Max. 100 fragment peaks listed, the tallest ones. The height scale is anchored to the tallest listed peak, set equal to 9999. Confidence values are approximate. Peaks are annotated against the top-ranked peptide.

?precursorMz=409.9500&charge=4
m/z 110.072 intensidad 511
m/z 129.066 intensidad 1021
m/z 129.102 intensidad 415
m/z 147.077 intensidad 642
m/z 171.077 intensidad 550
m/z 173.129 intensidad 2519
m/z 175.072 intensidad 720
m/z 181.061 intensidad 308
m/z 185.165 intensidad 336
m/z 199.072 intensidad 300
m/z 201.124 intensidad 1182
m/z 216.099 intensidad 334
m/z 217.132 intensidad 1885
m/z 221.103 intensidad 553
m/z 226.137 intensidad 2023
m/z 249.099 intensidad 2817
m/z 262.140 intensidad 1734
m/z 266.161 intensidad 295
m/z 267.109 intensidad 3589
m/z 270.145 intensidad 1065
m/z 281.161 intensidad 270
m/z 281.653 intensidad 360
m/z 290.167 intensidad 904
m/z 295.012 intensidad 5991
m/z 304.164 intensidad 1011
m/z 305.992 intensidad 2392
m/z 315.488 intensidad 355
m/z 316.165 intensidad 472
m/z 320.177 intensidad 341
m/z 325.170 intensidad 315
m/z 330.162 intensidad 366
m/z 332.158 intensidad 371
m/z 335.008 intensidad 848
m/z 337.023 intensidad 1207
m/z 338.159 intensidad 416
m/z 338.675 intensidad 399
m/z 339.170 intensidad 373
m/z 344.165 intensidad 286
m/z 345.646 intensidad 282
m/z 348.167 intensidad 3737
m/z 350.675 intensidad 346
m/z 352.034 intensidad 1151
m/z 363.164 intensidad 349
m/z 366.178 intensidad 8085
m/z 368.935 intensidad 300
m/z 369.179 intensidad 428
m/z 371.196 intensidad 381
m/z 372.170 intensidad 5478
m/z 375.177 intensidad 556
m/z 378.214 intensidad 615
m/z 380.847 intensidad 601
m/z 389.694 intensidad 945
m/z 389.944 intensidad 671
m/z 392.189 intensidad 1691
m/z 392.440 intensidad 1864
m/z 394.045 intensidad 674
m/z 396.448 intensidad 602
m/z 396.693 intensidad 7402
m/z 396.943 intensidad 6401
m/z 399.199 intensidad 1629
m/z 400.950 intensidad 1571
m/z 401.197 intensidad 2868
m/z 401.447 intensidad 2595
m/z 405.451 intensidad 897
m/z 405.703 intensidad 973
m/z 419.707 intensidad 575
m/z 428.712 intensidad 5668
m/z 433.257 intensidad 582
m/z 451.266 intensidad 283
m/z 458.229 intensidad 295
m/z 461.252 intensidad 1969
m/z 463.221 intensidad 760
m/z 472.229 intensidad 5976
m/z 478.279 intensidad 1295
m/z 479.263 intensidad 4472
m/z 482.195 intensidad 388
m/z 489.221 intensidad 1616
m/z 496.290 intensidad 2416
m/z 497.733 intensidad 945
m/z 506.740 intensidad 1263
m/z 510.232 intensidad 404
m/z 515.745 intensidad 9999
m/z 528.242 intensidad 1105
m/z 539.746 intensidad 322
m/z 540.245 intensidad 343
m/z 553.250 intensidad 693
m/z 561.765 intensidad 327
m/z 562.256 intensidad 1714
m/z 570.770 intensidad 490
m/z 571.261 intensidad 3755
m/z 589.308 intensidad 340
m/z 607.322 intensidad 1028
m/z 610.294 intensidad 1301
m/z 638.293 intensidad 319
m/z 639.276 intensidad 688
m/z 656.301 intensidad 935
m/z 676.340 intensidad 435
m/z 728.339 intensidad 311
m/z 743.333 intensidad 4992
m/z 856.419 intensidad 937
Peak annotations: 262.140 [y_2 +KD], 399.199 [y_3 +H], 528.242 [y_4 +E], 656.301 [y_5 +Q], 743.333 [y_6 +S], 372.170 [y_6++], 856.419 [y_7 +L], 428.712 [y_7++], 472.229 [y_8++ +S], 515.745 [y_9++ +S], 344.165 [y_9+++], 267.109 [b_2 +EH], 366.178 [b_3 +V], 479.263 [b_4 +L], 607.322 [b_5 +Q], 304.164 [b_5++], 510.232 [y_4-H2O], 638.293 [y_5-H2O], 639.276 [y_5-NH3], 363.164 [y_6-H2O++], 419.707 [y_7-H2O++], 463.221 [y_8-H2O++], 506.740 [y_9-H2O++], 570.770 [y_10-H2O++], 571.261 [y_10-NH3++], 249.099 [b_2-H2O], 348.167 [b_3-H2O], 461.252 [b_4-H2O], 589.308 [b_5-H2O], 676.340 [b_6-H2O], 338.675 [b_6-H2O++], 339.170 [b_6-NH3++], 451.266 [a_4], 405.451 [precursor-H2O++++], 147.077 [int. SS-CO], 173.129 [int. SL-CO], 175.072 [int. SS], 201.124 [int. SL], 216.099 [int. QS], 266.161 [int. HK], 478.279 [int. HVLQ], 110.072 [imm H], 405.703 [precursor-H2O++++ M+1]
Rank 1: EHVLQSSLSQEHKD
Certainty: very likely, 90%
Chemical formula: C68H109N21O26
Monoisotopic mass: 1635.7853 Da
Bond coverage: 11 of 13
From protein: DNA-binding protein RFX5 (RFX5, P48382)
Position in protein: 597-610

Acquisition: organism=Homo sapiens. MS/MS fragmentation: HCD.